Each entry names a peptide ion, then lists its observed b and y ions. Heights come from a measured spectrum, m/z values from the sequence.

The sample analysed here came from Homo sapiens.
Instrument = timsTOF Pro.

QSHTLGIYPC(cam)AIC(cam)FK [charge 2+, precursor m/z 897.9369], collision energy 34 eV
567.289 225 b(5)
567.296 69 y(4)
624.310 105 b(6)
737.394 174 b(7)
798.364 60 y(6)
895.416 189 y(7)
900.457 47 b(8)
1058.480 999 y(8)
1157.541 217 b(10)
1171.564 193 y(9)
1228.578 526 b(11)
1228.585 455 y(10)
1341.662 75 b(12)
1341.669 123 y(11)

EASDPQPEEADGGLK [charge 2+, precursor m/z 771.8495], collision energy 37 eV
288.119 273 b(3)
374.240 343 y(4)
403.146 407 b(4)
560.304 505 y(6)
628.257 500 b(6)
689.346 668 y(7)
818.389 453 y(8)
915.442 999 y(9)
983.395 459 b(9)
1043.500 174 y(10)
1054.432 134 b(10)
1140.553 465 y(11)

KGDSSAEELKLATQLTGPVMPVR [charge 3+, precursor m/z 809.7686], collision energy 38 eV
371.240 572 y(3)
388.183 999 b(4)
475.215 839 b(5)
502.281 511 y(4)
523.262 625 b(10)(2+)
546.252 206 b(6)
579.804 610 b(11)(2+)
601.349 541 y(5)
615.322 595 b(12)(2+)
665.846 717 b(13)(2+)
675.294 351 b(7)
698.402 541 y(6)
729.875 618 b(14)(2+)
755.423 816 y(7)
786.417 701 b(15)(2+)
804.337 648 b(8)
812.484 259 y(15)(2+)
836.941 717 b(16)(2+)
856.471 648 y(8)
917.421 458 b(9)
941.527 640 y(17)(2+)
963.513 732 b(19)(2+)
969.555 206 y(9)
1020.562 572 y(19)(2+)
1045.516 549 b(10)
1097.614 785 y(10)
1150.102 473 y(22)(2+)
1229.637 244 b(12)
1269.698 496 y(12)
1382.782 343 y(13)

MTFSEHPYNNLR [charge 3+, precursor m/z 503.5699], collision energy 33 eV
388.706 999 y(6)(2+)
457.236 637 y(7)(2+)
516.289 280 y(4)
565.273 684 y(9)(2+)
679.352 965 y(5)
776.405 452 y(6)
913.464 376 y(7)
1042.506 500 y(8)
1129.538 342 y(9)

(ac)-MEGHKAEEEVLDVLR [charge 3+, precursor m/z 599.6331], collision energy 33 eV
288.203 143 y(2)
303.101 537 b(2)
387.271 474 y(3)
413.182 611 b(7)(2+)
502.298 999 y(4)
542.224 953 b(9)(2+)
615.382 537 y(5)
625.276 120 b(5)
650.859 63 y(11)(2+)
696.313 382 b(6)
714.451 280 y(6)
812.420 525 y(14)(2+)
825.356 325 b(7)
843.493 285 y(7)
972.536 360 y(8)
1172.616 354 y(10)
1182.510 468 b(10)

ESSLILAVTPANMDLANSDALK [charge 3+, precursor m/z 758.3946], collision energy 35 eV
260.197 992 y(2)
446.261 458 y(4)
473.746 999 y(9)(2+)
530.282 721 b(5)
533.293 661 y(5)
631.806 789 y(12)(2+)
647.336 601 y(6)
680.332 841 y(13)(2+)
714.403 413 b(7)
718.373 646 y(7)
730.856 646 y(14)(2+)
780.390 849 y(15)(2+)
813.472 579 b(8)
831.457 376 y(8)
872.451 503 y(17)(2+)
914.519 579 b(9)
946.484 443 y(9)
1191.567 458 y(11)
1196.652 488 b(12)

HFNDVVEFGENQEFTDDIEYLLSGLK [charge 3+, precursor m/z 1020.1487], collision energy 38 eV
317.218 573 y(3)
404.250 287 y(4)
517.334 720 y(5)
613.273 770 b(5)
630.419 549 y(6)
708.813 655 b(12)(2+)
712.341 639 b(6)
757.393 999 y(13)(2+)
773.334 90 b(13)(2+)
793.482 532 y(7)
841.384 279 b(7)
846.868 573 b(14)(2+)
897.392 606 b(15)(2+)
922.524 491 y(8)
988.452 958 b(8)
1035.609 98 y(9)
1133.482 549 b(19)(2+)
1150.635 442 y(10)
1174.052 794 y(20)(2+)
1223.587 647 y(21)(2+)
1265.662 90 y(11)
1288.559 753 b(11)
1366.710 679 y(12)
1371.614 712 b(23)(2+)
1545.661 450 b(13)

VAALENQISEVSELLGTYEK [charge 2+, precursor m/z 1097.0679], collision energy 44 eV
355.234 999 b(4)
439.219 314 y(3)
484.277 201 b(5)
540.266 596 y(4)
597.288 926 y(5)
598.320 604 b(6)
710.372 604 y(6)
726.378 556 b(7)
823.456 741 y(7)
839.462 556 b(8)
926.494 274 b(9)
952.499 266 y(8)
1039.531 427 y(9)
1055.537 717 b(10)
1138.599 169 y(10)
1154.605 306 b(11)
1241.637 89 b(12)
1267.642 508 y(11)
1354.674 330 y(12)
1370.680 395 b(13)
1596.848 169 b(15)

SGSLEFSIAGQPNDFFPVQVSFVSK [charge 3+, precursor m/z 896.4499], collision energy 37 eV
333.213 736 y(3)
345.177 681 b(4)
474.219 619 b(5)
495.785 999 y(9)(2+)
567.314 534 y(5)
621.288 713 b(6)
666.382 619 y(6)
708.320 364 b(7)
794.441 619 y(7)
805.914 527 y(14)(2+)
821.404 651 b(8)
869.944 728 y(15)(2+)
898.454 829 y(16)(2+)
933.973 240 y(17)(2+)
990.562 472 y(9)
1034.031 527 y(19)(2+)
1077.521 263 b(11)
1137.630 589 y(10)
1697.781 70 b(16)

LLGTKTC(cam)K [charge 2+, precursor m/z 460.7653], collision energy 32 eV
385.245 161 b(4)
637.334 250 y(5)
694.355 999 y(6)
774.418 80 b(7)
807.439 103 y(7)

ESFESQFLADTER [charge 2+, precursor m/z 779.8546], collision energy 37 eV
405.209 852 y(3)
493.193 631 b(4)
520.236 673 y(4)
591.273 957 y(5)
704.357 999 y(6)
708.284 778 b(6)
851.426 841 y(7)
855.352 358 b(7)
968.436 494 b(8)
979.484 652 y(8)
1039.473 579 b(9)
1066.516 841 y(9)
1342.627 536 y(11)